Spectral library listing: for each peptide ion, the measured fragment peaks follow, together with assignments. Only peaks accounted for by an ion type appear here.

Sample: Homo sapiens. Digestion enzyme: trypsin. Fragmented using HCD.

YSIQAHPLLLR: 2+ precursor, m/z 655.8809
110.071 3.9 "Imm-H",
136.075 7.2 "Imm-Y",
175.118 13.3 "y1",
201.123 4.0 "int SI",
223.106 5.7 "a2",
242.148 6.9 "int IQ",
251.101 14.2 "b2",
346.174 7.0 "b3-H2O",
465.776 14.2 "y8-NH3++",
474.290 10.9 "y8++",
492.242 12.8 "b4",
530.834 25.4 "y9++",
574.346 5.5 "y10++",
611.421 100.0 "y5",
646.878 9.4 "precursor-H2O++",
647.370 4.5 "precursor-NH3++",
672.345 13.5 "a6",
700.337 22.1 "b6",
748.477 52.4 "y6",
819.511 61.9 "y7",
930.545 4.6 "y8-NH3",
947.571 49.9 "y8",
1060.656 6.2 "y9"
Probability: 0.99